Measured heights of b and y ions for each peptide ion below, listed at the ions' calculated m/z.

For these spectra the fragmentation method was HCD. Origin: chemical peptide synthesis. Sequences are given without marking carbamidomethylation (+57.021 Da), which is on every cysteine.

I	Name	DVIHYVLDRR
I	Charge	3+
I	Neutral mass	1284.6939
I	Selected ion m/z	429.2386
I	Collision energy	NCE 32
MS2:
479.764(10000) = y7^2, 536.307(6602) = y8^2, 411.235(6001) = y6^2, 175.119(3799) = y1,
331.220(3201) = y2, 166.114(2200) = y2^2, 215.103(1801) = b2, 628.309(1400) = b5,
821.463(900) = y6, 329.703(700) = y5^2, 658.399(700) = y5, 559.331(400) = y4,
465.246(300) = b4, 280.169(200) = y4^2, 328.187(200) = b3, 446.247(200) = y3,
585.841(200) = y9^2

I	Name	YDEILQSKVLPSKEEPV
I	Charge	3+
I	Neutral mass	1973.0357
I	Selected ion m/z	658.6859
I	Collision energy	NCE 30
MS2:
215.139(10000) = y2, 785.404(9702) = y7, 279.098(6001) = b2, 408.140(5098) = b3,
393.206(3101) = y7^2, 727.417(2600) = y13^2, 1076.562(2600) = b9, 848.480(2300) = y15^2,
905.993(2200) = y16^2, 898.488(1700) = y8, 521.224(1600) = b4, 783.959(1300) = y14^2,
688.351(1000) = y6, 977.494(1000) = b8, 634.308(700) = b5, 670.875(700) = y12^2,
880.459(700) = b15^2, 1212.683(700) = y11, 118.086(600) = y1, 601.319(600) = y5,
762.367(600) = b6, 997.556(600) = y9, 489.251(500) = b8^2, 1189.646(500) = b10,
606.845(400) = y11^2, 449.748(300) = y8^2, 1125.651(300) = y10

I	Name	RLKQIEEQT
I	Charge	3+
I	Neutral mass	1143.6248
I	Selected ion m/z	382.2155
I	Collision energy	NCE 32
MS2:
398.287(10000) = b3, 526.346(7700) = b4, 270.192(7500) = b2, 120.066(7402) = y1,
320.219(4399) = b5^2, 263.677(2300) = b4^2, 384.740(2000) = b6^2, 768.473(1899) = b6,
639.430(1600) = b5, 449.261(1500) = b7^2, 199.647(300) = b3^2

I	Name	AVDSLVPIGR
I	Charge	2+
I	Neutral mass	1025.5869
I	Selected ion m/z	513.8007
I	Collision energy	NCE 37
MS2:
442.277(10000) = y4, 856.489(6299) = y8, 541.346(4900) = y5, 741.462(3501) = y7,
171.113(3101) = b2, 654.430(1600) = y6, 175.119(1000) = y1, 286.140(1000) = b3,
373.172(800) = b4, 232.140(500) = y2, 486.256(300) = b5, 345.224(200) = y3

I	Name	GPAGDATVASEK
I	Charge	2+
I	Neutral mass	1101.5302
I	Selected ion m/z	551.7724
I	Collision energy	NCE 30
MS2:
877.426(10000) = y9, 948.463(9302) = y10, 155.081(7300) = b2, 523.262(5098) = y11^2,
226.119(4600) = b3, 705.378(3501) = y7, 820.405(3000) = y8, 634.341(2400) = y6,
434.225(2300) = y4, 398.167(1700) = b5, 363.187(1600) = y3, 283.140(1200) = b4,
533.293(1200) = y5, 147.113(700) = y1, 276.155(500) = y2, 469.204(500) = b6,
669.320(300) = b8, 570.252(200) = b7

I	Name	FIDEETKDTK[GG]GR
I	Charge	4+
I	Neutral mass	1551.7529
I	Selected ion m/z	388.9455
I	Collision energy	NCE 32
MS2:
232.140(10000) = y2, 690.353(9199) = y5, 646.807(4299) = y10^2, 575.326(4099) = y4,
460.251(3601) = y7^2, 261.160(2300) = b2, 818.448(2200) = y6, 175.119(2100) = y1,
409.728(2000) = y6^2, 474.278(1801) = y3, 376.187(1400) = b3, 524.773(1400) = y8^2,
589.294(1400) = y9^2, 919.496(1300) = y7, 288.167(600) = y4^2, 1048.538(500) = y8,
237.643(300) = y3^2

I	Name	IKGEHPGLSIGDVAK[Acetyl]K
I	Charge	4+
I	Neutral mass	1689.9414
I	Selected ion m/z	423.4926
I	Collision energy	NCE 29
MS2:
388.255(10000) = y3, 460.253(5000) = b9^2, 317.218(3501) = y2, 487.324(3000) = y4,
602.820(2500) = b12^2, 565.309(1801) = b5, 659.372(1801) = y6, 602.351(1200) = y5,
244.166(1100) = y4^2, 416.737(1100) = b8^2, 147.113(1000) = y1, 919.500(1000) = b9,
545.306(800) = b11^2, 360.195(700) = b7^2, 242.186(600) = b2, 516.795(500) = b10^2,
832.468(500) = b8, 719.383(400) = b7, 299.208(300) = b3, 194.631(200) = y3^2

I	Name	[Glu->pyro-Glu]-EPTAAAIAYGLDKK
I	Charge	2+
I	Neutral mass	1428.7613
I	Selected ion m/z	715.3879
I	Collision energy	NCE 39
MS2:
381.177(10000) = b4, 452.214(7002) = b5, 310.140(6499) = b3, 275.208(3301) = y2,
794.441(3301) = y7, 209.092(3101) = b2, 560.340(2400) = y5, 147.113(2300) = y1,
523.251(1899) = b6, 390.235(1801) = y3, 723.404(1801) = y6, 978.562(1801) = y9,
907.525(1400) = y8, 1049.599(900) = y10, 636.335(200) = b7, 1221.684(200) = y12

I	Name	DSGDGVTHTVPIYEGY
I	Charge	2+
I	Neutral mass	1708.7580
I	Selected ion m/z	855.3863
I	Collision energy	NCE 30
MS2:
969.427(10000) = b10, 182.081(7300) = y1, 1179.564(6099) = b12, 741.345(5200) = y6,
239.103(4500) = y2, 870.359(4199) = b9, 531.205(3000) = b6, 1342.627(2200) = b13,
533.744(2100) = b11^2, 769.311(1899) = b8, 368.145(1500) = y3

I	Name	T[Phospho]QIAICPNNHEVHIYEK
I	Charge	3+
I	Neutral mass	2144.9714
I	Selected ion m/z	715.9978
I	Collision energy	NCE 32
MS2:
862.415(10000) = y14^2, 770.354(7500) = y12^2, 690.339(6699) = y11^2, 918.957(4800) = y15^2,
826.896(4099) = y13^2, 439.219(2600) = y3, 1379.670(2500) = y11, 147.113(1801) = y1,
552.303(1500) = y4, 689.362(1400) = y5, 1054.532(1200) = y8, 276.155(1100) = y2,
788.430(900) = y6, 917.473(900) = y7, 1539.701(600) = y12, 1168.575(500) = y9

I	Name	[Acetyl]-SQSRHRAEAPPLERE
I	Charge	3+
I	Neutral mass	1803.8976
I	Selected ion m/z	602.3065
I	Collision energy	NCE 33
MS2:
751.379(10000) = b13^2, 740.394(9730) = y6, 497.744(8107) = b8^2, 533.263(6755) = b9^2,
643.341(6755) = y5, 652.839(6214) = y11^2, 686.858(6214) = b12^2, 811.431(4865) = y7,
304.162(4594) = y2, 370.701(4324) = y6^2, 397.704(3513) = b6^2, 501.242(2701) = b4,
1011.511(2432) = y9, 584.309(1621) = y10^2, 148.060(1351) = y1, 581.789(1351) = b10^2,
322.174(1081) = y5^2, 638.300(1081) = b5, 940.473(1081) = y8, 433.223(811) = b7^2

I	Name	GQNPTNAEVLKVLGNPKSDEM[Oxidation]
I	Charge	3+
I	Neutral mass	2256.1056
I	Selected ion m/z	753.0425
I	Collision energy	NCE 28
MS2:
979.499(10000) = y18^2, 1036.520(4800) = y19^2, 186.087(4500) = b2, 166.053(2700) = y1,
300.130(1700) = b3, 893.367(1600) = y8, 930.972(1300) = y17^2, 722.303(1100) = y6,
1006.451(1100) = y9, 880.448(900) = y16^2, 823.427(800) = y15^2, 787.908(700) = y14^2,
1105.519(600) = y10, 836.345(500) = y7, 673.853(300) = y12^2, 1233.614(300) = y11,
295.096(200) = y2, 498.231(200) = b5, 617.311(200) = y11^2, 410.123(100) = y3

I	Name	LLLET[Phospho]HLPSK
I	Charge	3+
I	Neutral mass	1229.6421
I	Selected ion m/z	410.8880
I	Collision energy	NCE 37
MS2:
331.198(10000) = y3, 147.113(6401) = y1, 234.145(3701) = y2, 227.175(2500) = b2,
444.282(2400) = y4, 581.341(1000) = y5, 291.174(600) = y5^2, 502.744(300) = y8^2

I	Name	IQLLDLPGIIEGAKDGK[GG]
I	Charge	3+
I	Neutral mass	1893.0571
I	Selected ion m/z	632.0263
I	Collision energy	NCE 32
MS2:
818.400(10000) = y7, 689.358(9502) = y6, 599.825(7998) = y11^2, 242.150(6899) = b2,
1198.643(6899) = y11, 632.336(6802) = y5, 931.484(6699) = y8, 850.503(4099) = b8,
583.345(2500) = b5, 696.429(2300) = b6, 355.234(2100) = b3, 963.587(1801) = b9,
1101.590(1801) = y10, 561.299(1600) = y4, 656.367(1100) = y12^2, 261.156(900) = y1,
466.246(900) = y8^2, 1044.568(900) = y9, 826.965(500) = y15^2